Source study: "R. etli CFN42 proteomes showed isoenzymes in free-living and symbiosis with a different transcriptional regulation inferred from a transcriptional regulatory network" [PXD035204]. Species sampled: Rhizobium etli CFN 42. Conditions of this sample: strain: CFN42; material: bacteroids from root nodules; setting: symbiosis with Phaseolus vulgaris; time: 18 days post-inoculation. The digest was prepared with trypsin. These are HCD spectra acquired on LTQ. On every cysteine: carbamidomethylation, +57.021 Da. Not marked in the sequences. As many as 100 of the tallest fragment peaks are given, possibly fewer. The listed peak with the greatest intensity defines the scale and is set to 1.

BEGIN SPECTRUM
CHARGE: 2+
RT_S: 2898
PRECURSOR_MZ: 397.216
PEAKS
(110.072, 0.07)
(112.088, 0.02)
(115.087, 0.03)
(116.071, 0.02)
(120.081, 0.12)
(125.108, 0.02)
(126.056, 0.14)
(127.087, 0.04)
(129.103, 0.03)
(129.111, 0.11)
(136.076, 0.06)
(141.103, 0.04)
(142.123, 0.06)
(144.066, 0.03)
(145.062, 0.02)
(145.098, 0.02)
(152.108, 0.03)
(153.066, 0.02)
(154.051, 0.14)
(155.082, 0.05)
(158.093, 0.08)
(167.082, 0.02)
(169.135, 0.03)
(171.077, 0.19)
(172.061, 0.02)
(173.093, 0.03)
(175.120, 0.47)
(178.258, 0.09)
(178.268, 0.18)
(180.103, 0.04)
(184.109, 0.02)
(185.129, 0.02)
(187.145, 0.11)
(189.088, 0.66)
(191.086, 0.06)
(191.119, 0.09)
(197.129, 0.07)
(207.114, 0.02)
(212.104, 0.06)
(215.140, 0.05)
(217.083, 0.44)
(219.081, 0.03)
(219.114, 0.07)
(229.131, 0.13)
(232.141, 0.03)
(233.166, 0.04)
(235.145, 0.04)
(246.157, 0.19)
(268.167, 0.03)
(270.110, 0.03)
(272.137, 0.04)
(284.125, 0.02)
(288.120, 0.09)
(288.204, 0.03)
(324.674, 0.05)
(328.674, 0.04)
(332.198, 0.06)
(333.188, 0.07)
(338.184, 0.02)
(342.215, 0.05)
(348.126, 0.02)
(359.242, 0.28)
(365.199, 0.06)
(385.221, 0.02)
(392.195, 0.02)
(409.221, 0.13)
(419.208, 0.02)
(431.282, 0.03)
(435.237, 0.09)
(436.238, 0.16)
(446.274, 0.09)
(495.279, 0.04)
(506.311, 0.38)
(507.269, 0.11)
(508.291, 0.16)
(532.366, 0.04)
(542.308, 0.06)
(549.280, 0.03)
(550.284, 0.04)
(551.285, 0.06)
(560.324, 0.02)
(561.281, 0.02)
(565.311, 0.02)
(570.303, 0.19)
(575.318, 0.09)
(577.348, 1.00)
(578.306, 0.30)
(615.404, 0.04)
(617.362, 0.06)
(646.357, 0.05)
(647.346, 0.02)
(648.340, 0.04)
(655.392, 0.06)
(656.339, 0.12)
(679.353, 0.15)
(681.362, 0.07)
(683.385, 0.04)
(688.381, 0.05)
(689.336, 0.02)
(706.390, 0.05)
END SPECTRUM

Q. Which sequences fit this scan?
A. SEAFIAR
Reliability: 99%
Also possible: nothing close

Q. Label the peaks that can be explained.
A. 175.120 is y_1 | 246.157 is y_2 | 359.242 is y_3 | 506.311 is y_4 | 577.348 is y_5 | 706.390 is y_6 | 217.083 is b_2 | 288.120 is b_3 | 158.093 is y_1-17 | 229.131 is y_2-17 | 342.215 is y_3-17 | 560.324 is y_5-17 | 688.381 is y_6-18 | 270.110 is b_3-18 | 189.088 is a_2 | 185.129 is internal IA | 191.119 is internal AF-28 | 219.114 is internal AF | 332.198 is internal AFI | 112.088 is R-17 immonium | 120.081 is F immonium

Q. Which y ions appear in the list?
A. y1, y2, y3, y4, y5 and y6.

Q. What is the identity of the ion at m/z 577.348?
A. m/z 577.348 is y_5: the last 5 residues (AFIAR), charge 1+.

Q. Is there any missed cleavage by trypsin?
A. No missed sites.